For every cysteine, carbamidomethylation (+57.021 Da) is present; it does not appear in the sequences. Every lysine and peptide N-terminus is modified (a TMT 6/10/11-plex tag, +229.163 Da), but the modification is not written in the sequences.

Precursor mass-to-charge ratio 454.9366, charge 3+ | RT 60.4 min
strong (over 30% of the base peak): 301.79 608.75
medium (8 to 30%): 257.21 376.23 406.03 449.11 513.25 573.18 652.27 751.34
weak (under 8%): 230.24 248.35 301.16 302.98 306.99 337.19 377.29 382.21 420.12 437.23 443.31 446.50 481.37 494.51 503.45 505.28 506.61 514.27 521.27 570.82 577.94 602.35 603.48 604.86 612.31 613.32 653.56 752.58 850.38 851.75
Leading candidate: YQMVVHK, 0.95
Mods: only the fixed ones; Molecular formula: C57[13C]8H105N13[15N]2O14S; Theoretical neutral mass: 1361.7895 Da; Intensity explained: 30%; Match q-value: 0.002; Measured neutral mass: 1361.788 Da; Order not shown by the fragments: Y1-Q2
What each peak is: {"y1": 376.23, "y2++": 257.21, "y2": 513.25, "precursor-H2O+++": 449.11, "b3": 652.27, "b4": 751.34, "b5": 850.38, "y3": 612.31, "b2": 521.27, "y2 isotope": 514.27, "y1 isotope": 377.29, "y3 isotope": 613.32}

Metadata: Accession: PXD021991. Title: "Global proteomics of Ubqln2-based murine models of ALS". The study's record names Homo sapiens and Mus musculus. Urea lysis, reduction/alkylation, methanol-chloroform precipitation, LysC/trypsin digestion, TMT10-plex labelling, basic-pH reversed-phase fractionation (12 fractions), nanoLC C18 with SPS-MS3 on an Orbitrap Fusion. Conditions of this sample: material: hippocampus; tmt channels: Ubqln2 knockout and wild type littermates mixed; method: TMT10-plex SPS-MS3, Orbitrap Fusion; fraction: 4. Proteolytic enzyme: trypsin. Fragmented using CID. Fragment masses are of low resolution, good to about 0.5 m/z.